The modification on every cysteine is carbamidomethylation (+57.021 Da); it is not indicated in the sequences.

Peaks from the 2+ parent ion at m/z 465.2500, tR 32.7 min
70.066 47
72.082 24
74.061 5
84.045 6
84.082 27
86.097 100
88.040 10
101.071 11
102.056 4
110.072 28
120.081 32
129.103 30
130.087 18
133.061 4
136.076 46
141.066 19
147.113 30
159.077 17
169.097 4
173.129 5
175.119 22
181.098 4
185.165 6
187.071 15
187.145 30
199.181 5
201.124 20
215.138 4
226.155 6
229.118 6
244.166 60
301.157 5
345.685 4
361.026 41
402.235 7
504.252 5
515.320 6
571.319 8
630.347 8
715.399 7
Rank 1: ADLDISAPK, probability 99%
Modified residues: none; Chemical formula: C40H68N10O15; Mass error: -1.2 ppm; Matched intensity: 56%
Interpreted peaks: 70.066 = P immonium, 84.082 = K-17 immonium, 86.097 = L/I immonium, 88.040 = D immonium, 129.103 = y1-18, 130.087 = y1-17, 147.113 = y1, 159.077 = a2, 169.097 = internal AP, 173.129 = internal IS-28, 187.071 = b2, 201.124 = internal IS, 226.155 = y2-18, 229.118 = internal DL, 244.166 = y2, 402.235 = y4, 515.320 = y5, 630.347 = y6

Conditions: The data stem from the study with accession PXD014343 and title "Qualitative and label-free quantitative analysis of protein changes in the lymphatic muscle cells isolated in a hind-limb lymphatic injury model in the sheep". Organism: Ovis aries. Sample details: material: primary lymphatic muscle cells (cultured); medium: DMEM high glucose with 10% fetal bovine serum; pooling: cells pooled from three sheep by leg of origin. Protease used: trypsin. The instrument was Q Exactive.